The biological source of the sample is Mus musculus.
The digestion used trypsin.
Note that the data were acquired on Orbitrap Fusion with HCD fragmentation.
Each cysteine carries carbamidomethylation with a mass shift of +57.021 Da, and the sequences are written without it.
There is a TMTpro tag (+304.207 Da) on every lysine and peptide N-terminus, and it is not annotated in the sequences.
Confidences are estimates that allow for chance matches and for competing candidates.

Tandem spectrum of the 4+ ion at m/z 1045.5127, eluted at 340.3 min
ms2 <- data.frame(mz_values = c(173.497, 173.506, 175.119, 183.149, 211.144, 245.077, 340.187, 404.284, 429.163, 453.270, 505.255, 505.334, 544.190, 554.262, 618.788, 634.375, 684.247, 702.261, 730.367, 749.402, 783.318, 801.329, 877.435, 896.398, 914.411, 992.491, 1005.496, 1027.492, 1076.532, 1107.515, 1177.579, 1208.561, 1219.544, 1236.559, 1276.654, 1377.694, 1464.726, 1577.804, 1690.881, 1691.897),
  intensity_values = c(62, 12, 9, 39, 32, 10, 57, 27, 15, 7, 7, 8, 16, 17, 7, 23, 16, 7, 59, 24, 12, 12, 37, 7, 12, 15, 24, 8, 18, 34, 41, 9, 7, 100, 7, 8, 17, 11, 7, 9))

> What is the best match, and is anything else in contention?
VTEDENDEPIEIPSEDDGTVLLSTVTAQFPGACGLR (confidence 99%)

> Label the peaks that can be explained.
175.119 [y1] | 183.149 [int. PI-CO] | 211.144 [int. PI] | 245.077 [int. ED] | 340.187 [int. EPI] | 404.284 [b1] | 429.163 [int. PSED] | 453.270 [int. PIEI] | 505.255 [y4] | 505.334 [b2] | 544.190 [int. PSEDD] | 634.375 [b3] | 730.367 [y7] | 749.402 [b4] | 877.435 [y8] | 992.491 [b6] | 1005.496 [y9] | 1076.532 [y10] | 1107.515 [b7] | 1177.579 [y11] | 1208.561 [a8] | 1236.559 [b8] | 1276.654 [y12] | 1377.694 [y13] | 1464.726 [y14] | 1577.804 [y15]

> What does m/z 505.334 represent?
The annotation at m/z 505.334 is b2, which stands for the first 2 residues (VT), charge 1+.